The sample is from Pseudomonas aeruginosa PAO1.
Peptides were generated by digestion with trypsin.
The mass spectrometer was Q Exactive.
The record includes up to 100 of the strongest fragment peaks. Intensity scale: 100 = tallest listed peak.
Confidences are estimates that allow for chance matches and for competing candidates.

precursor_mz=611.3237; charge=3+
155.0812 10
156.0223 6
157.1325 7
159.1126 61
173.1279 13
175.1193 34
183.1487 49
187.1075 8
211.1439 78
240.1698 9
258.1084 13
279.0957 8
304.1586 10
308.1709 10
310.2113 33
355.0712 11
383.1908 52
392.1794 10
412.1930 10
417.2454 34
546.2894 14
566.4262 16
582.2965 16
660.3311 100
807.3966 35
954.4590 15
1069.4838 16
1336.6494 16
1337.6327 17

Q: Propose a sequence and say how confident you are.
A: SVPLVPGIDFFNELER [near certain, 99%]

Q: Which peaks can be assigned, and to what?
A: 175.1193 [y1 +R], 304.1586 [y2 +E], 417.2454 [y3 +L], 546.2894 [y4 +E], 660.3311 [y5 +N], 807.3966 [y6 +F], 954.4590 [y7 +F], 1069.4838 [y8 +D], 1336.6494 [y11 +PGI], 187.1075 [b2 +SV], 159.1126 [a2], 155.0812 [internal PG], 183.1487 [internal PL-CO], 211.1439 [internal PL], 310.2113 [internal VPL], 383.1908 [internal PGID]

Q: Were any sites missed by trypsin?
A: No site was missed.

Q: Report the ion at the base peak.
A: m/z 660.3311 is labelled y5, which refers to the last 5 residues (NELER), charge 1+.